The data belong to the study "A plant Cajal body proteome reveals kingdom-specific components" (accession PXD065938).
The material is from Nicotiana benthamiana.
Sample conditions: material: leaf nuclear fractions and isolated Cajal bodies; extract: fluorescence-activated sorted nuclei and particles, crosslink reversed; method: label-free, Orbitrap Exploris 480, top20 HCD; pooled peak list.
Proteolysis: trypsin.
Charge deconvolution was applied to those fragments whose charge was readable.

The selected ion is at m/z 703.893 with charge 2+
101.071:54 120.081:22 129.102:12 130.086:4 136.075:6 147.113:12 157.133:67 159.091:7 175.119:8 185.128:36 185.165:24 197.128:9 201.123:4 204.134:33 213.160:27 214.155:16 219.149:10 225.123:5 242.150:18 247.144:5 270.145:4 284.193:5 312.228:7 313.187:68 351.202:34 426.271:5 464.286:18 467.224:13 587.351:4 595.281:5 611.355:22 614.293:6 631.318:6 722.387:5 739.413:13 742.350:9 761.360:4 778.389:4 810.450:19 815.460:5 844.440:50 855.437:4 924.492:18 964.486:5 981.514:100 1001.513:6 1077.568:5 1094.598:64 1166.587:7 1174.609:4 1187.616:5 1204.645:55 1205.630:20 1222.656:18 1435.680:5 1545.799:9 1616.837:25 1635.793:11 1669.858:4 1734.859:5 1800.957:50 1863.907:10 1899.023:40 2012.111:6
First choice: AIQLGNAQFLFGK
Estimated probability: 99%
Could also be: none
Modifications: none
Molecular formula: C66H103N17O17
Share of listed intensity explained: 59%
Cleavages seen: 11 of 12
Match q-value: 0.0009
Measured neutral mass: 1405.771 Da
Residues the ladder does not order: A1-I2
Fragment assignments: 101.071 (immonium Q), 120.081 (immonium F), 129.102 (y(1)-H2O+), 130.086 (y(1)-NH3+), 147.113 (y(1)+), 157.133 (a(2)+), 185.128 (b(2)+), 204.134 (y(2)+), 214.155 (internal-IQ-CO), 242.150 (internal-IQ), 313.187 (b(3)+), 351.202 (y(3)+), 426.271 (b(4)+), 464.286 (y(4)+), 611.355 (y(5)+), 722.387 (y(6)-NH3+), 739.413 (y(6)+), 810.450 (y(7)+), 924.492 (y(8)+), 964.486 (y(9)-NH3+), 981.514 (y(9)+), 1077.568 (y(10)-NH3+), 1094.598 (y(10)+), 1205.630 (y(11)-NH3+), 1222.656 (y(11)+)